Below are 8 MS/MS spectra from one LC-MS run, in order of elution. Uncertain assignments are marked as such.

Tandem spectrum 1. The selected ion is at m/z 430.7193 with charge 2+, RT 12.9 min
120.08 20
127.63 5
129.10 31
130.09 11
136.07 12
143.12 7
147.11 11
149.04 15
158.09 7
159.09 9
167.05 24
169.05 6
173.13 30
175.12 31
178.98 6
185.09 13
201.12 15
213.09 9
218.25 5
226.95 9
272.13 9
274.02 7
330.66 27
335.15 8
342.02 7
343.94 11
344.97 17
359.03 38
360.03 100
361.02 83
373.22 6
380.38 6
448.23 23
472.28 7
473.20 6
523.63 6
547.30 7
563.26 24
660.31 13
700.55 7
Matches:
- ISPDLCGR | 0.98
Fragment annotation: y1 175.12, a2 173.13, y6++ 330.66, y5 563.26, y4 448.23, b2 201.12, y6 660.31, y3 335.15, y1-NH3 158.09

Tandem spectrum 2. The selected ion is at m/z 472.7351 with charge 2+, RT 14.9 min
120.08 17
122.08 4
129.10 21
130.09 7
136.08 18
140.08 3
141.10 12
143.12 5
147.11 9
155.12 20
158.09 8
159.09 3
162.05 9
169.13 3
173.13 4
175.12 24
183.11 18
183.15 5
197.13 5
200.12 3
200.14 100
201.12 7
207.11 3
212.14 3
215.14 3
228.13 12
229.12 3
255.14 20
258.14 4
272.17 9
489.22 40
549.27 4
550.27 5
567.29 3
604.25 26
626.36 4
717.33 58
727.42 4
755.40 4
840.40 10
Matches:
- NILDNCPR | 0.98
Fragment annotation: a2 200.14, y6 717.33, y4 489.22, y5 604.25, y1 175.12, y2-NH3 255.14, b2 228.13, y2 272.17, y1-NH3 158.09, internal LD-CO 201.12, internal LD 229.12

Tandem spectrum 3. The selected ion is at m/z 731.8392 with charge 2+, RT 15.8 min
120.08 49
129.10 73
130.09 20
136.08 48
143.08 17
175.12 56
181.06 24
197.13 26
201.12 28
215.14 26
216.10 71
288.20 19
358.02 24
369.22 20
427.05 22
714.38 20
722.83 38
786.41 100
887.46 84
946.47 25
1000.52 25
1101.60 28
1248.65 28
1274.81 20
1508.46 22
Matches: unidentified

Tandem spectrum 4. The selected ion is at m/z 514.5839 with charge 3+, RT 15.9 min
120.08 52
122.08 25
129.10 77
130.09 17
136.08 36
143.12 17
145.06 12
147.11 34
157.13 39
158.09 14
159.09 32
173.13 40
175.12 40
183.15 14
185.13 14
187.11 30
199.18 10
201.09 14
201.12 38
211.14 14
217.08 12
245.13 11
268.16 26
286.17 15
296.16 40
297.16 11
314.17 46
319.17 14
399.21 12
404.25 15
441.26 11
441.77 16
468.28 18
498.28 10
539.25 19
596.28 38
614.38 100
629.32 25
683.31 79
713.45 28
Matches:
- ISIGGGSCAISGGYGSR | 0.90
Fragment annotation: y7 683.31, y1 175.12, a2 173.13, b2 201.12, y6 596.28, Imm-Y 136.08, y5 539.25, y3 319.17, y1-NH3 158.09, y2-NH3 245.13

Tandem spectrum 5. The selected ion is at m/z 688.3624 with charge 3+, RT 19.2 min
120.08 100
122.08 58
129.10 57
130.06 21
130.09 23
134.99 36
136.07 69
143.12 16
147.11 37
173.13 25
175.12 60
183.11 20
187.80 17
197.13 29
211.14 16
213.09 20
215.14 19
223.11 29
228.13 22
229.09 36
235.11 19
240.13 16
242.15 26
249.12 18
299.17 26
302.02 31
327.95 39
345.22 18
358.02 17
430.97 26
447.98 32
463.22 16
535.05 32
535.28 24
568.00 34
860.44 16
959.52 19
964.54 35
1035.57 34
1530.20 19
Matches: not identified

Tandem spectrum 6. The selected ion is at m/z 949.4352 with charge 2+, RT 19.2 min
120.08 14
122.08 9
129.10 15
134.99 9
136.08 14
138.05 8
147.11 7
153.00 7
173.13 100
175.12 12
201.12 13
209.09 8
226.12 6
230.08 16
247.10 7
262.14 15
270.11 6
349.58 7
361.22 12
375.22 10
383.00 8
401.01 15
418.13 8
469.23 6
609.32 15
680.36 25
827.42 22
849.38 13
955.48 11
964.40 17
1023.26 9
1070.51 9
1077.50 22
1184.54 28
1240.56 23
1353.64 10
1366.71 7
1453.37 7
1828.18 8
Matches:
- GDGSVELYLDCAQADSVR | 0.90
Fragment annotation: y11 1240.56, y10 1077.50, y9 964.40, b3 230.08, Imm-Y 136.08, y8 849.38, y3 361.22, y1 175.12, y12 1353.64

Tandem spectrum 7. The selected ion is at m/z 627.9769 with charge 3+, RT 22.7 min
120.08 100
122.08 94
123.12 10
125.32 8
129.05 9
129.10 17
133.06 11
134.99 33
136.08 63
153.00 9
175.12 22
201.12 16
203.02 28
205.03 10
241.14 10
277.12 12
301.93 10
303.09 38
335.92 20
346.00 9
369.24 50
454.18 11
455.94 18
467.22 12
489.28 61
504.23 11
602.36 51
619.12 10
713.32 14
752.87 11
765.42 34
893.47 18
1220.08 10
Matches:
- QNLEPMFEQYISNLR | 0.90
Fragment annotation: Imm-F 120.08, Imm-Y 136.08, y4 489.28, y5 602.36, y6 765.42, y1 175.12, y7 893.47, internal IS 201.12, b6 713.32, internal FE 277.12, b4-H2O 467.22

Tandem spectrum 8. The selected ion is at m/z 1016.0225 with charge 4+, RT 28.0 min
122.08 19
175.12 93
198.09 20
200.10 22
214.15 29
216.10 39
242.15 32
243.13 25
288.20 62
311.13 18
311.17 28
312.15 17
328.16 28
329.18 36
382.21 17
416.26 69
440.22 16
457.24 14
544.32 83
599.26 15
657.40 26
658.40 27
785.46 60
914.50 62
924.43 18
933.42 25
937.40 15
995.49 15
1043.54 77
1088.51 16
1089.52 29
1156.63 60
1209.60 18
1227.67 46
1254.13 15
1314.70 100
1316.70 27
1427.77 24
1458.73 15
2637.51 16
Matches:
- QSLEASLAETEGRYCVQLSQIQAQISALEEQLQQIR | 0.90
Fragment annotation: y11 1314.70, y1 175.12, y4 544.32, y8 1043.54, y3 416.26, y7 914.50, y2 288.20, y6 785.46, y9 1156.63, y10 1227.67, b2 216.10, b3 329.18, internal QL 242.15, internal QL-CO 214.15, b3-H2O 311.17, internal QAQ 328.16, y5 657.40, b17++ 933.42, internal LE 243.13, y12 1427.77, internal QA 200.10, b2-H2O 198.09, b17-H2O++ 924.43, b22-NH3++ 1209.60, b3-NH3 312.15, b20-H2O++ 1088.51, b4-H2O 440.22, b6-NH3 599.26, internal QLSQ 457.24

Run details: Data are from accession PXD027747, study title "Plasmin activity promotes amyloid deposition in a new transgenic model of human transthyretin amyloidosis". In terms of species, the sample is from Mus musculus. Enzyme used for proteolysis: trypsin. Fragment spectra were generated by HCD and measured on Q Exactive.